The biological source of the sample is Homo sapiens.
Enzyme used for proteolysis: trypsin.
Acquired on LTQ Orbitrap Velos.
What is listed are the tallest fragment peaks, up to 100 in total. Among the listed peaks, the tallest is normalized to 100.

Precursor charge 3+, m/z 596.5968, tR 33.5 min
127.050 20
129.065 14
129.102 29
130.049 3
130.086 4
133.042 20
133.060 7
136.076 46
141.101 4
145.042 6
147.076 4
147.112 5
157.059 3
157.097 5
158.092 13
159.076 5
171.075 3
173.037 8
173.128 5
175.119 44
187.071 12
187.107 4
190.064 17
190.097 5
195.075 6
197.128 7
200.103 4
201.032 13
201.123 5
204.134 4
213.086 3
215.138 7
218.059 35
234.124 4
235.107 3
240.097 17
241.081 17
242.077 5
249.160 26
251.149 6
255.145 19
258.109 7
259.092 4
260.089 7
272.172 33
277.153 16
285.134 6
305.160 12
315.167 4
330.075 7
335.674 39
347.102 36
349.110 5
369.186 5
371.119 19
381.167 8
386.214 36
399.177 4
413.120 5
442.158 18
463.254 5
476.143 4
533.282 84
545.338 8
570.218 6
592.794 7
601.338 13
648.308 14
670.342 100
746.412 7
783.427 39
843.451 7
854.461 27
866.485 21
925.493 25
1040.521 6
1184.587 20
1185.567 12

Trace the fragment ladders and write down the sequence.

Precursor (3+) at m/z 596.5968: neutral mass 1786.769 Da.

The y-ion series, read from the C-terminus, with a start of 19.018 (water plus a proton):
y1 175.119: +156.101 = R
y2 272.172: +97.053 = P
y3 386.214: +114.042 = N
y4 533.282: +147.068 = F
y5 670.342: +137.060 = H
y6 783.427: +113.085 = L/I
y7 854.461: +71.034 = A
y8 925.493: +71.032 = A
y9 1040.521: +115.028 = D
y11 1184.587: +144.066 = possibly G + S (order not shown)
From: last y ion; to: whole peptide (MH+); difference: 603.19 = a gap (residues unknown)

b series, reading in from the N-terminus, initial value a proton (1.007):
b2 218.059: +217.052 = possibly C(+57.02) + G (order not shown)
b3 347.102: +129.043 = E
b4 476.143: +129.041 = E

The complement of y 1184.587 lies 128.05 from b 476.143: Q

Putting the steps together: [217.052]EEQ[144.066]DAALHFNPR. This is not a full sequence. Read L as L or I.

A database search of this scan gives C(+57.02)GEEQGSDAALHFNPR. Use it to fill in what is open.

217.052 Da is C(+57.02)G, whose residues add up to 217.052.
144.066 Da is GS, whose residues add up to 144.053.
The peptide's calculated mass is 1786.769 Da.

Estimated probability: 0.99
Fragment assignments: 175.12 = y1; 272.17 = y2; 386.21 = y3; 533.28 = y4; 670.34 = y5; 335.67 = y5²⁺; 783.43 = y6; 854.46 = y7; 925.49 = y8; 463.25 = y8²⁺; 1040.52 = y9; 1184.59 = y11; 592.79 = y11²⁺; 218.06 = b2; 347.10 = b3; 476.14 = b4; 158.09 = y1-NH3; 255.15 = y2-NH3; 369.19 = y3-NH3; 648.31 = y12-NH3²⁺; 133.04 = a1; 190.06 = a2; 159.08 = internal GE-CO; 187.07 = internal GE; 240.10 = internal EQ-H2O; 241.08 = internal EE-H2O; 242.08 = internal GSD-H2O; 251.15 = internal LH; 258.11 = internal EQ; 259.09 = internal EE; 260.09 = internal GSD; 285.13 = internal HF; 399.18 = internal HFN